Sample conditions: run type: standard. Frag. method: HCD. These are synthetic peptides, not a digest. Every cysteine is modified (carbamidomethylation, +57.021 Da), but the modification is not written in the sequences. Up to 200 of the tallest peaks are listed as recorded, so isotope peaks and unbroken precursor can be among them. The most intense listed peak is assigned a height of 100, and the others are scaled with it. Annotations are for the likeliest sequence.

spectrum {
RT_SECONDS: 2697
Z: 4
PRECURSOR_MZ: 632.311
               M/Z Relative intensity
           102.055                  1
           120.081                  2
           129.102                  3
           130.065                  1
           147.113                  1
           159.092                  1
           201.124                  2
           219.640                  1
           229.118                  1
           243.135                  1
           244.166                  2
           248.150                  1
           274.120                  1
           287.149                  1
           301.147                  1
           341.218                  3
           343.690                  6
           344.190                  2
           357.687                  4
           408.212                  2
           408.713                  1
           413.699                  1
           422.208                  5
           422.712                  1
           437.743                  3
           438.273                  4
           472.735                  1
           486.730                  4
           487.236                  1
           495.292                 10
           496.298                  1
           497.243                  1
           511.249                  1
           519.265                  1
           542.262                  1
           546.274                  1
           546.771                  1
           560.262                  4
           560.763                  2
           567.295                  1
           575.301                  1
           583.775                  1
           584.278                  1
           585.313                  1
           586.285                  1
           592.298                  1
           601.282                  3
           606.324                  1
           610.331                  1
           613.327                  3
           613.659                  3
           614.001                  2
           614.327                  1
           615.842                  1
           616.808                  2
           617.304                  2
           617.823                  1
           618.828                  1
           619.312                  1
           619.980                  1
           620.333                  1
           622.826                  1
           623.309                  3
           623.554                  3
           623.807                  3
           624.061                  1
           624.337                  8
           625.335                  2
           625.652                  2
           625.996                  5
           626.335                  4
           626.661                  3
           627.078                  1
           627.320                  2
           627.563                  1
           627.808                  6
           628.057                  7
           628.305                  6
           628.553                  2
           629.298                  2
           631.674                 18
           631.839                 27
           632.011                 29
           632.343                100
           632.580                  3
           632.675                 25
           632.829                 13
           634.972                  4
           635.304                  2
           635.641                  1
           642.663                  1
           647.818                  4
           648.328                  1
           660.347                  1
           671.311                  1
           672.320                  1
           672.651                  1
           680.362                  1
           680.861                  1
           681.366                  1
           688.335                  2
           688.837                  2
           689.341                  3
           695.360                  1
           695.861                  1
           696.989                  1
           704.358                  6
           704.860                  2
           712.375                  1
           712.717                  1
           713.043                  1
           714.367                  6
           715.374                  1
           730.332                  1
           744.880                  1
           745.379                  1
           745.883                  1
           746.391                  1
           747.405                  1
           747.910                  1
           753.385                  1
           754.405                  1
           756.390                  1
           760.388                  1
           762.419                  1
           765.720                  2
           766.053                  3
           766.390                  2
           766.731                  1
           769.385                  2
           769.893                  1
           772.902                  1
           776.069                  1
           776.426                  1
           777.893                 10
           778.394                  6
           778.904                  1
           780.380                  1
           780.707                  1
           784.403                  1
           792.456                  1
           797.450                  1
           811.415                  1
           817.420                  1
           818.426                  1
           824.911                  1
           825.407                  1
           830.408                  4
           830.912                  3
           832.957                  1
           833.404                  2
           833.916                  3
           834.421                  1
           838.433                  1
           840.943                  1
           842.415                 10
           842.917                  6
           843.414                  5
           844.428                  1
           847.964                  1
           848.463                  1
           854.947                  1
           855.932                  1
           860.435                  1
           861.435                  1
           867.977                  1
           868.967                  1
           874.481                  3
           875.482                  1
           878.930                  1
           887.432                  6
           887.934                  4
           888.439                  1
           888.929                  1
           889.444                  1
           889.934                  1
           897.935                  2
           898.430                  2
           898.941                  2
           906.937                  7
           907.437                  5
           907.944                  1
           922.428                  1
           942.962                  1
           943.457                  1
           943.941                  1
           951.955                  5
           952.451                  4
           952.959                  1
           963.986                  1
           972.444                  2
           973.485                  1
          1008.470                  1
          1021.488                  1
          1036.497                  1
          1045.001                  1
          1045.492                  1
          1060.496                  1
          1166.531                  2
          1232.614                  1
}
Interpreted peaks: 147.113 (y1 +K), 244.166 (y2 +P), 341.218 (y3 +P), 438.273 (y4 +P), 219.640 (y4^2+), 495.292 (y5 +G), 248.150 (y5^2+), 624.337 (y6 +E), 753.385 (y7 +E), 1166.531 (y11), 583.775 (y11^2+), 647.818 (y12^2+ +K), 704.358 (y13^2+ +L), 777.893 (y14^2+ +F), 842.415 (y15^2+ +E), 906.937 (y16^2+ +E), 642.663 (y17^3+ +L), 601.282 (b5), 301.147 (b5^2+), 714.367 (b6 +L), 357.687 (b6^2+), 422.208 (b7^2+ +E), 972.444 (b8 +E), 486.730 (b8^2+), 560.262 (b9^2+ +F), 1232.614 (b10 +L), 616.808 (b10^2+), 680.861 (b11^2+ +K), 772.902 (b13^2+ +PS), 830.408 (b14^2+ +D), 887.432 (b15^2+ +N), 951.955 (b16^2+ +E), 634.972 (b16^3+), 696.989 (b18^3+ +EG), 129.102 (y1-H2O), 606.324 (y6-H2O), 695.360 (y13-H2O^2+), 769.385 (y14-NH3^2+), 833.404 (y15-H2O^2+), 897.935 (y16-H2O^2+), 413.699 (b7-NH3^2+), 878.930 (b15-NH3^2+), 627.808 (p-H2O^4+), 628.057 (p-NH3^4+), 243.135 (LE internal), 274.120 (SW internal), 102.055 (imm E), 120.081 (imm F), 159.092 (imm W), 422.712 (b7^2+ isotope), 487.236 (b8^2+ isotope), 496.298 (y5 isotope), 560.763 (b9^2+ isotope), 584.278 (y11^2+ isotope), 617.304 (b10^2+ isotope), 625.335 (y6 isotope), 628.305 (p-NH3^4+ isotope), 628.553 (p-NH3^4+ 2nd isotope), 635.304 (b16^3+ isotope), 635.641 (b16^3+ 2nd isotope), 681.366 (b11^2+ isotope), 695.861 (y13-H2O^2+ isotope), 704.860 (y13^2+ isotope), 715.374 (b6 isotope), 769.893 (y14-NH3^2+ isotope), 778.394 (y14^2+ isotope), 830.912 (b14^2+ isotope), 842.917 (y15^2+ isotope), 843.414 (y15^2+ 2nd isotope), 887.934 (b15^2+ isotope), 888.439 (b15^2+ 2nd isotope), 898.430 (y16-H2O^2+ isotope), 907.437 (y16^2+ isotope), 907.944 (y16^2+ 2nd isotope), 952.451 (b16^2+ isotope), 952.959 (b16^2+ 2nd isotope)
Best match: GNRSWLEEFLKPSDNEEGPPPK
Assignment confidence: 0.99
Formula: C112H168N30O37; Monoisotopic mass: 2525.2187 Da; Intensity explained: 37%; Neutral mass: 2525.215 Da; Order not fixed by the main ion series: G1-W5, P12-S13